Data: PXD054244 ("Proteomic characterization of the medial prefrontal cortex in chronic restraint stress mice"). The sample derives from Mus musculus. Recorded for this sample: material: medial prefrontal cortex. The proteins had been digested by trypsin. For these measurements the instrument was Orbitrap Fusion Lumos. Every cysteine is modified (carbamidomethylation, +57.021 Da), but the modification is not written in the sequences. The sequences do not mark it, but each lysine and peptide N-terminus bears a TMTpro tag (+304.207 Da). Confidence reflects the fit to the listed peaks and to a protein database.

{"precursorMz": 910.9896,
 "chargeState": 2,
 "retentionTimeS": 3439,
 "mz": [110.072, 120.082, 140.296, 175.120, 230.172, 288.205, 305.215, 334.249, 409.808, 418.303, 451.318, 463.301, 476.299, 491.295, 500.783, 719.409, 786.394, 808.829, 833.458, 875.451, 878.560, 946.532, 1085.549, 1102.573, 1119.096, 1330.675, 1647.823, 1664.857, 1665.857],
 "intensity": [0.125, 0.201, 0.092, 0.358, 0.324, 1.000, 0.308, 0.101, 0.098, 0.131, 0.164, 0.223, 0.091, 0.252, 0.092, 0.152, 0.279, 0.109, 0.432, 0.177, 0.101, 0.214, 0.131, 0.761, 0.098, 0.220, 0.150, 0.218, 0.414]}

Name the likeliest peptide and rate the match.
WLDNILACQDLR (confidence 99%)

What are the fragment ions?
y2 at 288.21, y9 at 1102.57, b4 at 833.46, y1 at 175.12, whole tag at 305.22, b1 at 491.30, a1 at 463.30, y11 at 1330.68, b5 at 946.53, y7 at 875.45, b3 at 719.41, y9-NH3 at 1085.55

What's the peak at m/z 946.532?
The ion at m/z 946.532 is b5, corresponding to the first 5 residues (WLDNI), charge 1+.

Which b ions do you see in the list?
b1, b3, b4 and b5.

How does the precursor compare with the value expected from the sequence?
m/z calculated: 910.9860. Resulting error: +3.9 ppm.